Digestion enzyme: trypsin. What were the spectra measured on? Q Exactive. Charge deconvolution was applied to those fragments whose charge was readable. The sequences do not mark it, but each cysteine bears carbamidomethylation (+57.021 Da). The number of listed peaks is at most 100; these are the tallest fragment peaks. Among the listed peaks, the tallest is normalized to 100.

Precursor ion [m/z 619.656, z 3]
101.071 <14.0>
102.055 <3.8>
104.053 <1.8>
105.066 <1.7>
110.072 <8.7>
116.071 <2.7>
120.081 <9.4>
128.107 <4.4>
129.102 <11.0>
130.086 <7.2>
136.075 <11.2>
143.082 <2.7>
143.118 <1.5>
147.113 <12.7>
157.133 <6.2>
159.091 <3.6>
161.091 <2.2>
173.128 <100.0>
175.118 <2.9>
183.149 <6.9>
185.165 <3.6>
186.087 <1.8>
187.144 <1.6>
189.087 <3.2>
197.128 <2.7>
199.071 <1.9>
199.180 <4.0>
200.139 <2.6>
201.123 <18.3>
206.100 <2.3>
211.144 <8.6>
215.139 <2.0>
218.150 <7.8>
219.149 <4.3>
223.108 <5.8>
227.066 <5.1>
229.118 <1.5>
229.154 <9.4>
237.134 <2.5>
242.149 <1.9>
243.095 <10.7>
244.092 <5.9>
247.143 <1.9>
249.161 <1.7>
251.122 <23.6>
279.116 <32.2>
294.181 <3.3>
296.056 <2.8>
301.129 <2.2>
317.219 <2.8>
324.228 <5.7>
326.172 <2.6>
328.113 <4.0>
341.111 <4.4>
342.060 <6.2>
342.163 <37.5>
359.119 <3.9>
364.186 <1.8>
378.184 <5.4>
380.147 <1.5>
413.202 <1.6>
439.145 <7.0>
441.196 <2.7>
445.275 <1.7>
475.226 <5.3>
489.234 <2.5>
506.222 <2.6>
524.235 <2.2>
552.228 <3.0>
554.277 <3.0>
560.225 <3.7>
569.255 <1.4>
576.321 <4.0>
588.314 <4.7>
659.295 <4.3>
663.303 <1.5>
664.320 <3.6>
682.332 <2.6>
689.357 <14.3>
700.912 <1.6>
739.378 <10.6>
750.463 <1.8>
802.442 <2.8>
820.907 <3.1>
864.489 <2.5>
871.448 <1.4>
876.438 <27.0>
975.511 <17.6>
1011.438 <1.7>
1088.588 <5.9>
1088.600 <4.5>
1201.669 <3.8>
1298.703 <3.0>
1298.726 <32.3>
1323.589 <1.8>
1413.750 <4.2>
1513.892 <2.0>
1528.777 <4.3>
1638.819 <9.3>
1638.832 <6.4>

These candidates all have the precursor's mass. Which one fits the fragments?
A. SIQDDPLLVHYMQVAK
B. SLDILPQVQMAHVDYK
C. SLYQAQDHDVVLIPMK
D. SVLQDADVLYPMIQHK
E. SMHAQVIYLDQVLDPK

Choice A (SIQDDPLLVHYMQVAK). Matched b and y ions: 14 for A, 2 for B, 3 for C, 1 for D and 1 for E.

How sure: 99%
Fragment matches: Q immonium 101.071; M immonium 104.053; H immonium 110.072; y1-18 129.102; y1-17 130.086; Y immonium 136.075; y1 147.113; a2 173.128; int PL-28 183.149; y2-18 200.139; b2 201.123; int PL 211.144; y2 218.150; int VH 237.134; int IQ 242.149; int QD 244.092; int HY 301.129; y3 317.219; int PLL 324.228; int DPL 326.172; int DDP 328.113; int QDD 359.119; int DDPL 441.196; y4 445.275; int HYMQ 560.225; y5 576.321; y6 739.378; y7 876.438; y8 975.511; y9 1088.588; y10 1201.669; y11 1298.726; y12 1413.750; y13 1528.777; y14-18 1638.832